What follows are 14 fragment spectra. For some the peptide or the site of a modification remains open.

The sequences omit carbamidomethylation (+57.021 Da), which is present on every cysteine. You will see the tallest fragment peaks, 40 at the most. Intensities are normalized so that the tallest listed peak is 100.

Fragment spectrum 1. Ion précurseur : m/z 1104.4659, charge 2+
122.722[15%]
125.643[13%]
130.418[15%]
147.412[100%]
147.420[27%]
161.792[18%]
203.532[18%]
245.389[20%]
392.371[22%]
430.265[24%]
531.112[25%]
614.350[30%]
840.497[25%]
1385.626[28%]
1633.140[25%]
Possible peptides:
1. SEGDTADFSYGDDFSPSPVSK (low, 60%)
2. something unlisted (low, 40%)
Peak annotations: y4 at 430.265; y6 +PS at 614.350; y13 at 1385.626

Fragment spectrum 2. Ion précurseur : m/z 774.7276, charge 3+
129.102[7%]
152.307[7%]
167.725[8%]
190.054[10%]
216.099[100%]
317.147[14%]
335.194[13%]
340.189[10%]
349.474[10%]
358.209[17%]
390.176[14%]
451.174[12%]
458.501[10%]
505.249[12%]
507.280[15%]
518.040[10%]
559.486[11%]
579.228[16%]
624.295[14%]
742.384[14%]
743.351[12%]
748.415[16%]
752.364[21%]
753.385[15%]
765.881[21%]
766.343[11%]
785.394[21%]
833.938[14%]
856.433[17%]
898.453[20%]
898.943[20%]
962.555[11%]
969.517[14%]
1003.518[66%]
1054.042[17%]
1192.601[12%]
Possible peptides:
1. TNTPIEATSSKDDTIIQATTSK (fairly high, 90%)
Molecular formula: C96H164N26O40 | Calculated monoisotopic mass: 2321.1598 Da | Intensity explained: 50% | Source protein: G patch domain-containing protein 1 homolog (LOC113494288, A0A7E5VJJ0)
Peak annotations: y3 +TSK at 335.194; y5 +AT at 507.280; y7 +IQ at 748.415; y9 +TI at 962.555; y11 +DD at 1192.601; y16++ at 833.938; y17++ +E at 898.453; y19++ +PI at 1003.518; y20++ +T at 1054.042; b2 +TN at 216.099; b3 +T at 317.147; y1-H2O at 129.102; internal PIE at 340.189

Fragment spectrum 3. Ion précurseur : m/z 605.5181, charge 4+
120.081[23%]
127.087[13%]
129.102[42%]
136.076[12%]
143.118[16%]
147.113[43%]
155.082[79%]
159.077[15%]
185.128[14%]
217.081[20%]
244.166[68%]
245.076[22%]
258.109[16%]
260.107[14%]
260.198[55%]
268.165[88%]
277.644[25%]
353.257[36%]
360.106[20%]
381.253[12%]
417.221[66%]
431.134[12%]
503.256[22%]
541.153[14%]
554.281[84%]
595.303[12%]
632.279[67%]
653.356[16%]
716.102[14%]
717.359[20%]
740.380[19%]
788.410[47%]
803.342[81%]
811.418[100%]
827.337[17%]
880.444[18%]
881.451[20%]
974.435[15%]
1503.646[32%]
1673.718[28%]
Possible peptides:
1. RNMTENGIDEDAVHDTMDDLK (fairly high, 90%)
Molecular formula: C96H155N29O40S2 | Calculated monoisotopic mass: 2418.0428 Da | Intensity explained: 29% | Source protein: Charged multivesicular body protein 7 isoform X1 (LOC113492259, A0A7E5VB27)
Peak annotations: y1 +K at 147.113; y2 +L at 260.198; y8 at 974.435; y13 at 1503.646; y15 +GI at 1673.718; b5 at 632.279; b7 +NG at 803.342; y1-H2O at 129.102; internal DED at 360.106

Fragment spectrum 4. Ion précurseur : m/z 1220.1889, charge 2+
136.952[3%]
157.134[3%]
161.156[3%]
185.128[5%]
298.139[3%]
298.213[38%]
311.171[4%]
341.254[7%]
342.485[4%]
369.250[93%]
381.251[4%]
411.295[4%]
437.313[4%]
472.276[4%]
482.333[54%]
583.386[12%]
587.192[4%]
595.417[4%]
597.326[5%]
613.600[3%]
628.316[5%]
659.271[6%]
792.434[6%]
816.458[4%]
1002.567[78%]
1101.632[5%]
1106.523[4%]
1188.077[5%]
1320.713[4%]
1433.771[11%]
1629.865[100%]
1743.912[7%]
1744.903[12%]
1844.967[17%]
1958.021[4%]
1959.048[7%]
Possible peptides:
1. AIIAIITNPVNSMVPIASEVMKK (high, 99%)
Molecular formula: C109H191N27O31S2 | Calculated monoisotopic mass: 2438.3641 Da | Intensity explained: 85% | Source protein: Malate dehydrogenase (LOC113495992, A0A7E5VRR1)
Peak annotations: y7 at 792.434; y9 +PI at 1002.567; y10 +V at 1101.632; y15 at 1629.865; y16 +N at 1743.912; y17 +T at 1844.967; y18 +I at 1958.021; b2 +AI at 185.128; b3 +I at 298.213; b4 +A at 369.250; b5 +I at 482.333; b6 +I at 595.417; a2 at 157.134; a4 at 341.254; internal NPV at 311.171; internal VPIA at 381.251; internal IIAI at 411.295; internal PIASEV at 597.326; internal PVNSMV at 628.316; y16 isotope at 1744.903

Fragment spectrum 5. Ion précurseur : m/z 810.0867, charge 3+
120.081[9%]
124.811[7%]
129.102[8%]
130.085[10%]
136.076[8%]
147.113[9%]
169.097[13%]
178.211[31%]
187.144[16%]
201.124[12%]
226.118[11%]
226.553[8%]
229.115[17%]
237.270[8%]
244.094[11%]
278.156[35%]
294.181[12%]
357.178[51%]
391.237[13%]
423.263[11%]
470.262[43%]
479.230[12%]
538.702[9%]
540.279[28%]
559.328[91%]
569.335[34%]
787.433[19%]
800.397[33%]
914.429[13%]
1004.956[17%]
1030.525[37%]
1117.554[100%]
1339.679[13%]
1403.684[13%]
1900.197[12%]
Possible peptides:
1. VEQLVCAPLTSISDQDLPAIMK (high, 99%)
Molecular formula: C105H178N26O35S2 | Calculated monoisotopic mass: 2427.2389 Da | Intensity explained: 69%
Peak annotations: y1 +K at 147.113; y2 +M at 278.156; y3 +I at 391.237; y5 +PA at 559.328; y7 +DL at 787.433; y9 +DQ at 1030.525; y10 +S at 1117.554; b2 +VE at 229.115; b3 +Q at 357.178; b4 +L at 470.262; b5 +V at 569.335; b7 +CA at 800.397; y1-H2O at 129.102; y1-NH3 at 130.085; a2 at 201.124; internal AP at 169.097; internal DQ at 244.094

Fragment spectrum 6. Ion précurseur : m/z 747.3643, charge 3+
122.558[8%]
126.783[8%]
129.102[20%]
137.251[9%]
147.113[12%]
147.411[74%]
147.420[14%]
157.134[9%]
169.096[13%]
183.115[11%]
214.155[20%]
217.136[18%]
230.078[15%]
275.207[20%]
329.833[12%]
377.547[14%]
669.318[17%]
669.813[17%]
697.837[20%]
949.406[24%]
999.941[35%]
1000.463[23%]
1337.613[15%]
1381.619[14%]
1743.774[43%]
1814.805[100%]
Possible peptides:
1. QLAIAGFSDPYKDAEEDDKK (fairly high, 90%)
Molecular formula: C98H150N24O36 | Calculated monoisotopic mass: 2239.0645 Da | Intensity explained: 46%
Peak annotations: y1 +K at 147.113; y2 +K at 275.207; y8 at 949.406; y11 +PYK at 1337.613; y11++ at 669.318; y15 at 1743.774; y16 +A at 1814.805; y1-H2O at 129.102; a2 at 214.155

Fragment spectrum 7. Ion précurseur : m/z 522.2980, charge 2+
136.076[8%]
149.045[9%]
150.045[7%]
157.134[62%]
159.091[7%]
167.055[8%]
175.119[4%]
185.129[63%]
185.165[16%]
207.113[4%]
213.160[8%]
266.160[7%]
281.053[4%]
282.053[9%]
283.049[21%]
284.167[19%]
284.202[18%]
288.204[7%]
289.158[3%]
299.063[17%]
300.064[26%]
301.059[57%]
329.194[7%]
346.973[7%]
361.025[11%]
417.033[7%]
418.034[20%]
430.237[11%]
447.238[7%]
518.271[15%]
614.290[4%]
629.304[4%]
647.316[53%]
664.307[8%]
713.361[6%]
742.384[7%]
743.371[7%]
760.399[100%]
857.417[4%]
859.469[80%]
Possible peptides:
1. ALVLEAYHK (high, 99%)
Molecular formula: C49H78N12O13 | Calculated monoisotopic mass: 1042.5811 Da | Intensity explained: 65%
Peak annotations: y2 +HK at 284.167; y3 +Y at 447.238; y4 +A at 518.271; y5 +E at 647.316; y6 +L at 760.399; y7 +V at 859.469; y7++ at 430.237; b2 +AL at 185.129; b3 +V at 284.202; y2-H2O at 266.160; y5-H2O at 629.304; y6-H2O at 742.384; y6-NH3 at 743.371; a2 at 157.134; internal LV-CO at 185.165; internal LV at 213.160; immonium Y at 136.076

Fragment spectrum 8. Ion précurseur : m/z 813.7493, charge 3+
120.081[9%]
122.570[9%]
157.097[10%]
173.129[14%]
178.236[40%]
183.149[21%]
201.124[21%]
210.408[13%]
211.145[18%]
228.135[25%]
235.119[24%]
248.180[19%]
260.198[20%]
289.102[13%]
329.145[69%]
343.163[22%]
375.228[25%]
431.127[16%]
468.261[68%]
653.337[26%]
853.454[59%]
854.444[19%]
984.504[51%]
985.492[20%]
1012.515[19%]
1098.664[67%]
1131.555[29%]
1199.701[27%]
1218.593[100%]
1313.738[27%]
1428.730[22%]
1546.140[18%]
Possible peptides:
1. VDNLQVVENPLSFMSLANPHSK (fairly high, 90%)
Molecular formula: C107H171N29O34S | Calculated monoisotopic mass: 2438.2264 Da | Intensity explained: 56% | Source protein: Uncharacterized protein LOC113508376 isoform X1 (LOC113508376, A0A7E5X412)
Peak annotations: y4 at 468.261; y6 +AN at 653.337; y8 +SL at 853.454; y10 +FM at 1131.555; y11 +S at 1218.593; y13 +PL at 1428.730; b3 +VDN at 329.145; internal LS-CO at 173.129; internal PL-CO at 183.149; internal LS at 201.124; internal PL at 211.145; internal NL at 228.135; internal PH at 235.119; internal DNL at 343.163; immonium F at 120.081

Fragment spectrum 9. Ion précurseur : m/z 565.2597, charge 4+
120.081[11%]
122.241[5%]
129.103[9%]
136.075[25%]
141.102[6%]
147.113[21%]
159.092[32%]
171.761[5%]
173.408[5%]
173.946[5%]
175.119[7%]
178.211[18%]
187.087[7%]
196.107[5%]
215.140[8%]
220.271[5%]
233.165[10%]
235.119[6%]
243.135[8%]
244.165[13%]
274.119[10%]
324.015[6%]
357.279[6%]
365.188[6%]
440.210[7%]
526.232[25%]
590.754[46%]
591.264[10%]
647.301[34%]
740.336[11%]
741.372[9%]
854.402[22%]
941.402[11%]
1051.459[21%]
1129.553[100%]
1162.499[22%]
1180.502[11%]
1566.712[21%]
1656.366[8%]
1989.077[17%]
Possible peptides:
1. YGETLQSWIEGDCSGHYKK (fairly high, 90%)
Molecular formula: C99H144N26O33S | Calculated monoisotopic mass: 2257.0110 Da | Intensity explained: 47%
Peak annotations: y1 +K at 147.113; y7++ at 440.210; y9 +GD at 1051.459; y9++ at 526.232; y10 +E at 1180.502; y10++ at 590.754; y11++ +I at 647.301; y12++ +W at 740.336; y1-H2O at 129.103; y10-H2O at 1162.499; internal TL at 215.140; internal IE at 243.135; internal SW at 274.119; immonium Y at 136.075; immonium W at 159.092

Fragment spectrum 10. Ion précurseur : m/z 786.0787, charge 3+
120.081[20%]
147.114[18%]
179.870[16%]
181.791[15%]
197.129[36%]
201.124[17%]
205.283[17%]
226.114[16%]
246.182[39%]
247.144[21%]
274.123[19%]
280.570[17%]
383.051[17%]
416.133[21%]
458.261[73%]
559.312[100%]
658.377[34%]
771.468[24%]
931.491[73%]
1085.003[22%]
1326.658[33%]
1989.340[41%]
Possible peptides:
1. FVLPHSTVASTGEVCLVTPDVK (fairly high, 90%)
Molecular formula: C105H170N26O33S | Calculated monoisotopic mass: 2355.2144 Da | Intensity explained: 69% | Source protein: Ribosomal L1 domain-containing protein CG13096 (LOC113492171, A0A7E5VAL6)
Peak annotations: y1 +K at 147.114; y2 +V at 246.182; y4 +PD at 458.261; y5 +T at 559.312; y6 +V at 658.377; y7 +L at 771.468; y8 +C at 931.491; b2 +FV at 247.144; b13 at 1326.658; internal TV at 201.124; internal CL at 274.123; immonium F at 120.081

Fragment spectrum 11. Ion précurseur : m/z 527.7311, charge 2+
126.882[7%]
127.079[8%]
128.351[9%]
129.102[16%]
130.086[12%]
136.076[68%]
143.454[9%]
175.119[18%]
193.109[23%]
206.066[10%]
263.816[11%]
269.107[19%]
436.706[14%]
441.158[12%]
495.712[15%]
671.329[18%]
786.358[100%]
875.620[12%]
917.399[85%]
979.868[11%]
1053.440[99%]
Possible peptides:
1. HMDMIHDR (high, 99%)
Molecular formula: C42H67N15O13S2 | Calculated monoisotopic mass: 1053.4484 Da | Intensity explained: 42%
Peak annotations: y1 +R at 175.119; y5 at 671.329; y6 +D at 786.358; y7 +M at 917.399; b2 +HM at 269.107

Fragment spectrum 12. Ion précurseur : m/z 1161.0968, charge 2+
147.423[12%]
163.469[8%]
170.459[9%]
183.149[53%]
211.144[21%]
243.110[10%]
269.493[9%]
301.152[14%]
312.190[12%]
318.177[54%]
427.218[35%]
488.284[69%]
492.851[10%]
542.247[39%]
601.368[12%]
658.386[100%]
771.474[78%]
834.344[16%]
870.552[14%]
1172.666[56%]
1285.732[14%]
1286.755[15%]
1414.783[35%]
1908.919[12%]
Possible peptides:
1. TTPITDDYEISNTVLGLGINGK (fairly high, 90%)
Molecular formula: C101H165N25O37 | Calculated monoisotopic mass: 2320.1798 Da | Intensity explained: 86%
Peak annotations: y3 +NGK at 318.177; y5 +GI at 488.284; y6 +L at 601.368; y7 +G at 658.386; y8 +L at 771.474; y9 +V at 870.552; y12 +SNT at 1172.666; y13 +I at 1285.732; y14 +E at 1414.783; y3-NH3 at 301.152; internal PI-CO at 183.149; internal PI at 211.144; internal TPI at 312.190; internal PITD at 427.218; internal PITDD at 542.247

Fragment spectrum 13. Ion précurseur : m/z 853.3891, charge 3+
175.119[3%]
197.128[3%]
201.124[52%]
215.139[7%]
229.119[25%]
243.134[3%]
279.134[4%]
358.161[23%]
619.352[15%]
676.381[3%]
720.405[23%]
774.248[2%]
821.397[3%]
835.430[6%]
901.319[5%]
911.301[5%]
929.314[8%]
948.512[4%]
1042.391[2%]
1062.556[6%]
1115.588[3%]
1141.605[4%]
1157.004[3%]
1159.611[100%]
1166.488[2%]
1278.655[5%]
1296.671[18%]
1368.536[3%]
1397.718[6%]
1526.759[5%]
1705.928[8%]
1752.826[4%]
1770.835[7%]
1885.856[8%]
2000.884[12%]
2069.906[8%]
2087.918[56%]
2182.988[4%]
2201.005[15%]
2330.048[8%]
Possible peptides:
1. DIEISDDEDETHPNIDTPSLFR (high, 99%)
Molecular formula: C108H164N28O44 | Calculated monoisotopic mass: 2557.1456 Da | Intensity explained: 90%
Peak annotations: y1 +R at 175.119; y5 at 619.352; y6 +T at 720.405; y7 +D at 835.430; y8 +I at 948.512; y9 +N at 1062.556; y10 +P at 1159.611; y11 +H at 1296.671; y12 +T at 1397.718; y13 +E at 1526.759; y14++ +D at 821.397; y15 +E at 1770.835; y16 +D at 1885.856; y17 +D at 2000.884; y18 +S at 2087.918; y19 +I at 2201.005; y20 +E at 2330.048; b2 +DI at 229.119; b3 +E at 358.161; y10-H2O at 1141.605; y11-H2O at 1278.655; y15-H2O at 1752.826; y18-H2O at 2069.906; y19-H2O at 2182.988; y20-NH3++ at 1157.004; a2 at 201.124; internal IE-CO at 215.139; internal IE at 243.134

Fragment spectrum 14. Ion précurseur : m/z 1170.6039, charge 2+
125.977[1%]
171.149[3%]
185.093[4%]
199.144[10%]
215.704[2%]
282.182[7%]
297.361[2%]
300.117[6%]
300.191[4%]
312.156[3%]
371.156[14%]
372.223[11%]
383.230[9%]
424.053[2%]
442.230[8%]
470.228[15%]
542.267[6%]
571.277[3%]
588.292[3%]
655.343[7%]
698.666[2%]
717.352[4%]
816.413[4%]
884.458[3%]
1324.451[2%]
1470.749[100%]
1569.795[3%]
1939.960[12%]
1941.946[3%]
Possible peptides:
1. VVTTPSDAVPDVVMIVESEPQK (fairly high, 90%)
Molecular formula: C102H170N24O36S | Calculated monoisotopic mass: 2339.1930 Da | Intensity explained: 84% | Source protein: Uncharacterized protein LOC113493035 (LOC113493035, A0A7E5VE98)
Peak annotations: y3 +PQK at 372.223; y5 +SE at 588.292; y6 +E at 717.352; y7 +V at 816.413; y13 at 1470.749; y14 +V at 1569.795; y18 at 1939.960; b2 +VV at 199.144; b3 +T at 300.191; y5-NH3 at 571.277; b3-H2O at 282.182; b4-H2O at 383.230; a2 at 171.149; internal PS at 185.093; internal PSD at 300.117; internal VPD at 312.156; internal PSDA at 371.156; internal PDVVM at 542.267; internal PDVVMI at 655.343

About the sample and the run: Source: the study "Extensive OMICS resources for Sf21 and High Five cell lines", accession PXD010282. Species in the dataset: Spodoptera frugiperda and Trichoplusia ni. Enzyme: trypsin. Peaks come from MaxQuant's processed lists, in which most multiply charged fragments are given as 1+.